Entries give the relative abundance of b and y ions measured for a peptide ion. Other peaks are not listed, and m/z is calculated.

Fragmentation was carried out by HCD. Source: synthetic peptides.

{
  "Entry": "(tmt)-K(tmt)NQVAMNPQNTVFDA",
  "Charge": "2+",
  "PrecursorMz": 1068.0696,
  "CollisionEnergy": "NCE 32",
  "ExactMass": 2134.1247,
  "mz_values": [205.082,352.150,451.219,587.428,622.863,671.389,701.471,735.419,792.440,829.530,842.964,891.421,892.498,928.598,966.032,999.635,1023.546,1130.676,1244.719,1469.830,1583.873],
  "intensity_values": [2,6,2,13,100,12,5,41,54,17,51,10,14,26,5,30,9,27,76,5,2],
  "ion": ["y2","y3","y4","b1","b7^2","b8^2","b2","b9^2","b10^2","b3","b11^2","y8","b12^2","b4","b13^2","b5","b14^2","b6","b7","b9","b10"]
}

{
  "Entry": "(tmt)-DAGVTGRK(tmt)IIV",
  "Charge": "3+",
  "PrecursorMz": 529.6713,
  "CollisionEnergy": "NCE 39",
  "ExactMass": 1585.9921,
  "mz_values": [118.086,231.170,345.197,416.234,443.751,457.821,473.256,508.345,557.879,572.324,621.908,673.372,678.922,701.512,730.393,886.494,914.635,1015.683],
  "intensity_values": [8,29,89,21,32,11,98,10,3,68,100,14,3,9,7,9,2,4],
  "ion": ["y1","y2","b1","b2","b7^2","y6^2","b3","y7^2","y8^2","b4","y10^2","b5","b9^2","y4","b6","b7","y6","y7"]
}

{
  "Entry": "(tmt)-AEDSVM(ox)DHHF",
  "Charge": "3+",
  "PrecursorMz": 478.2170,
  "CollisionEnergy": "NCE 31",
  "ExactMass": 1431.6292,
  "mz_values": [166.086,278.119,301.207,303.145,351.637,401.171,430.250,440.204,444.687,545.277,555.231,565.753,632.309,702.266,731.377,801.335,993.440,1130.499],
  "intensity_values": [8,1,6,22,5,2,14,14,2,72,11,1,100,33,18,2,2,2],
  "ion": ["y1","y4^2","b1","y2","y5^2","y6^2","b2","y3","y7^2","b3","y4","b8^2","b4","y5","b5","y6","b7","b8"]
}

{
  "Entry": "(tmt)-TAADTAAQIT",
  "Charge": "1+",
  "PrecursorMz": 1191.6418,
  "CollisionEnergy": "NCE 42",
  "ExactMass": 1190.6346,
  "mz_values": [120.066,331.218,402.255,473.292,588.319,689.367,760.404,831.441,959.500],
  "intensity_values": [1,34,33,20,100,37,25,10,2],
  "ion": ["y1","b1","b2","b3","b4","b5","b6","b7","b8"]
}

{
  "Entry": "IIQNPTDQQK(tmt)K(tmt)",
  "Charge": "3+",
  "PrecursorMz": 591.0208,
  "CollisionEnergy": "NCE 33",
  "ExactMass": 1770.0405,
  "mz_values": [227.175,355.234,367.270,376.276,431.300,469.277,495.329,552.843,603.366,651.893,698.393,708.914,772.943,829.486],
  "intensity_values": [10,8,4,6,4,2,15,7,8,100,1,51,35,3],
  "ion": ["b2","b3","y2^2","y1","y3^2","b4","y4^2","y5^2","y6^2","y7^2","b10^2","y8^2","y9^2","y10^2"]
}

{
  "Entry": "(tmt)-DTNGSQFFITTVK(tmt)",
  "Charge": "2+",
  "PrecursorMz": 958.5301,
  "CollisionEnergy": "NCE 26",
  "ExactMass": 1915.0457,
  "mz_values": [345.197,376.276,446.245,475.344,560.288,576.392,617.309,677.440,704.341,790.524,832.400,937.592,979.468,1084.660,1126.537,1212.719,1239.621,1299.751,1340.668,1356.772,1441.716,1470.815,1540.785,1571.863],
  "intensity_values": [39,100,15,30,21,39,11,69,18,33,31,34,35,27,36,11,39,7,16,12,10,8,16,13],
  "ion": ["b1","y1","b2","y2","b3","y3","b4","y4","b5","y5","b6","y6","b7","y7","b8","y8","b9","y9","b10","y10","b11","y11","b12","y12"]
}

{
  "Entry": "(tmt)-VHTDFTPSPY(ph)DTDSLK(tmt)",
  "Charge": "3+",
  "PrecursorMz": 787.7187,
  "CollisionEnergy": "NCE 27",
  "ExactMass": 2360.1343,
  "mz_values": [329.239,341.690,376.276,415.224,465.748,489.360,514.274,557.790,576.392,624.292,667.808,682.372,691.419,716.334,727.831,766.858,785.345,792.466,829.441,835.869,893.382,907.493,930.488,936.898,1114.573,1150.523,1247.576,1334.608,1431.661],
  "intensity_values": [1,2,11,4,9,4,2,10,9,100,5,5,7,57,3,6,6,6,7,2,3,4,27,1,16,2,10,2,2],
  "ion": ["b1","b4^2","y1","b5^2","b6^2","y2","b7^2","b8^2","y3","y8^2","y9^2","b4","y4","y10^2","b10^2","y11^2","b11^2","y5","b5","b12^2","b13^2","y6","b6","b14^2","b8","y7","y8","y9","y10"]
}

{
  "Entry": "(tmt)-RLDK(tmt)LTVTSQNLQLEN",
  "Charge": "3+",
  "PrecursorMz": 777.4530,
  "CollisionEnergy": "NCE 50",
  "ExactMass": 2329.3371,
  "mz_values": [133.061,193.639,262.103,307.695,386.271,486.324,499.355,542.866,593.390,614.382,642.924,693.448,736.964,800.993,858.014,971.640,1084.724,1185.772],
  "intensity_values": [64,8,4,37,46,23,14,20,46,100,27,15,18,8,11,2,3,4],
  "ion": ["y1","b1^2","y2","b3^2","b1","b4^2","b2","b5^2","b6^2","b3","b7^2","b8^2","b9^2","b10^2","b11^2","b4","b5","b6"]
}

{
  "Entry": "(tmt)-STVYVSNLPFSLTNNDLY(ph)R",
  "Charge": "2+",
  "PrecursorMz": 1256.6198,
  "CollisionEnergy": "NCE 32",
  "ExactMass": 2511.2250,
  "mz_values": [175.119,317.202,418.149,418.250,517.318,531.233,646.260,680.382,760.303,779.450,866.482,874.345,975.393,980.525,1088.477,1093.609,1175.509,1419.630,1532.714,1537.846,1646.757,1733.789,1832.858,1995.921],
  "intensity_values": [20,26,6,35,71,38,6,83,10,76,26,11,23,65,7,100,20,80,15,8,7,31,14,10],
  "ion": ["y1","b1","y2","b2","b3","y3","y4","b4","y5","b5","b6","y6","y7","b7","y8","b8","y9","y11","y12","b12","y13","y14","y15","y16"]
}

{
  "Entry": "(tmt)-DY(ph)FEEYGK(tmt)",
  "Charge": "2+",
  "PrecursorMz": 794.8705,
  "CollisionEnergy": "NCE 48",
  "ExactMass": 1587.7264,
  "mz_values": [345.197,376.276,433.297,588.227,596.361,725.403,735.295,864.338,993.380],
  "intensity_values": [100,23,29,29,17,6,10,15,6],
  "ion": ["b1","y1","y2","b2","y3","y4","b3","b4","b5"]
}

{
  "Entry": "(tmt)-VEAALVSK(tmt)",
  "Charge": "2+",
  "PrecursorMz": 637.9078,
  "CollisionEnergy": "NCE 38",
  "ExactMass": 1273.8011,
  "mz_values": [329.239,376.276,458.281,463.308,529.318,562.376,600.355,675.460,713.440,746.497,812.508,817.534,899.540,946.577],
  "intensity_values": [66,38,91,100,63,65,89,28,95,38,61,63,20,68],
  "ion": ["b1","y1","b2","y2","b3","y3","b4","y4","b5","y5","b6","y6","b7","y7"]
}